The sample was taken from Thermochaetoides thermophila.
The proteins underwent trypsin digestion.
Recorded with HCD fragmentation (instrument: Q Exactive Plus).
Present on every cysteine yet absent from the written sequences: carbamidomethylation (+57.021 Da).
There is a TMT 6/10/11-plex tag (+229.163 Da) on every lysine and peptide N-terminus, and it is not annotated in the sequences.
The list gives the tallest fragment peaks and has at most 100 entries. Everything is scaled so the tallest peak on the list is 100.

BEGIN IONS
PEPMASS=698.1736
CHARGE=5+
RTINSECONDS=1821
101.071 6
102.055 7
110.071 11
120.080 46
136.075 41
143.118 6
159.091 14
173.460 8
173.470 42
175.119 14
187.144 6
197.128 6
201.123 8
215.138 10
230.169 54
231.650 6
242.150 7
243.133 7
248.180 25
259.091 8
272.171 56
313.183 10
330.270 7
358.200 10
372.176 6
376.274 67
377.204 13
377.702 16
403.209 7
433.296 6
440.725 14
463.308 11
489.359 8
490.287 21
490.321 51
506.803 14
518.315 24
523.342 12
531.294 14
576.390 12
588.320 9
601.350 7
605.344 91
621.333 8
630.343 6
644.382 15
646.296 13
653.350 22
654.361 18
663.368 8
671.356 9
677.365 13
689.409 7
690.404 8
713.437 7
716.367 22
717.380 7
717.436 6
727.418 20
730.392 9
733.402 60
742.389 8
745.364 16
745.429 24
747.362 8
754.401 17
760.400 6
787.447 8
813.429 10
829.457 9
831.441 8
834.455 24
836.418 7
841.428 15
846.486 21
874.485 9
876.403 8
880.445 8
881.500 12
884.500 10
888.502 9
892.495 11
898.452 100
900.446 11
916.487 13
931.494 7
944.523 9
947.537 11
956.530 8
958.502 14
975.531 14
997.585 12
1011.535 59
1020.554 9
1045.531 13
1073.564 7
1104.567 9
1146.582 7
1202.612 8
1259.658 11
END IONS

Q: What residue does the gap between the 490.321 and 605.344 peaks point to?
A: Between the peaks lies a gap of 115.023, matching aspartate (D), for which the residue mass is 115.027.

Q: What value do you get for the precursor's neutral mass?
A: 3485.832 Da, which is the difference m/z − 1.00728 multiplied by 5.

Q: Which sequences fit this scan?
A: M[Oxidation]IYTSGIISDINKEETLEELQDNK (99%)

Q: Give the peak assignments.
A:
- immonium Q, 101.071
- immonium E, 102.055
- immonium Y, 136.075
- internal TL-CO, 187.144
- internal TL-H2O, 197.128
- internal IS, 201.123
- internal TL, 215.138
- whole tag, 230.169
- internal LQ, 242.150
- internal LE, 243.133
- internal EE, 259.091
- y4-H2O++, 358.200
- internal LEE, 372.176
- y1+, 376.274
- b1+, 377.204
- b2+, 490.287
- y2+, 490.321
- y3-NH3+, 588.320
- internal NKE, 601.350
- y3+, 605.344
- b3+, 653.350
- b4-CH4SO+, 690.404
- y4-NH3+, 716.367
- internal NKEE, 730.392
- y4+, 733.402
- b4+, 754.401
- y5-NH3+, 829.457
- b6-CH4SO+, 834.455
- b5+, 841.428
- y5+, 846.486
- b6-H2O+, 880.445
- b6+, 898.452
- b7-CH4SO+, 947.537
- y6-NH3+, 958.502
- y6+, 975.531
- b7+, 1011.535
- b14++, 1020.554
- y7+, 1104.567
Likely also present: VSDLTFQCFEPNNQMVVCDPR (4+, m/z 697.08): y1+ 175.119, y2+ 272.171, b3+ 531.294, b4+ 644.382, y5+ 646.296, y6+ 745.364, b5+ 745.429, y7+ 876.403, b6+ 892.495